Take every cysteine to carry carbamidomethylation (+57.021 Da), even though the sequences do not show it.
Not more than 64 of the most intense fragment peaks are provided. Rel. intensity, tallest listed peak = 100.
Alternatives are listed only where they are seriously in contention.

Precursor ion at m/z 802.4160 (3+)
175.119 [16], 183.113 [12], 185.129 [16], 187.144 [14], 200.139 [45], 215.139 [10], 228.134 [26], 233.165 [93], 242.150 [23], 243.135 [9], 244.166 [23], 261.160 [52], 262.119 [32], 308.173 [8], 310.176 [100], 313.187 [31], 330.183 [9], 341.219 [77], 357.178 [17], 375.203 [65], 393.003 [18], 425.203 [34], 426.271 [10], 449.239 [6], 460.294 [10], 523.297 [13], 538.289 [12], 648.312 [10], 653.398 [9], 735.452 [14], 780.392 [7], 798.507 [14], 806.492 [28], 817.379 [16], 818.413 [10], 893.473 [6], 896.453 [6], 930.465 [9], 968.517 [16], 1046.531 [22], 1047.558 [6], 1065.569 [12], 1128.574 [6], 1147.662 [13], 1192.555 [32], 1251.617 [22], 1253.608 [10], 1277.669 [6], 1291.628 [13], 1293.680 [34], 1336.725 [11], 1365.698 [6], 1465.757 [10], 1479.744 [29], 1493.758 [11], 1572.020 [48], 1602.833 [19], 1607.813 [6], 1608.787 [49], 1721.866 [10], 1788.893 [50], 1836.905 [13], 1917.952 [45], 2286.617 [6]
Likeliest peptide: IFNIEGEPLDRVEINQIDYK
Probability: 0.99
Modified residues: none; Calculated monoisotopic mass: 2404.2274 Da; Intensity explained: 37%; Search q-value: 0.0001; Protein match: Ig-like domain-containing protein (A0A5K4FAN4)
Fragment ions: 233.17 = a2, 261.16 = b2, 310.18 = y2, 357.18 = internal-NIE, 375.20 = b3, 425.20 = y3, 538.29 = y4, 780.39 = y6, 893.47 = y7, 1128.57 = b10, 1277.67 = y10, 1365.70 = b12-18, 1602.83 = y13, 1721.87 = b15-18, 1788.89 = y15, 1917.95 = y16
Probable second peptide in the scan: LQAIVQPPTINTETQTMVERPPPVILPPK/4 at m/z 802.70, with 242.15 = b2, 244.17 = y2, 313.19 = b3, 341.22 = y3, 426.27 = b4, 653.40 = b6

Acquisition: Biological source: Schistosoma mansoni. Conditions of this sample: material: esophageal fragment; time: adult, 45 days after mouse infection. Digestion enzyme: trypsin.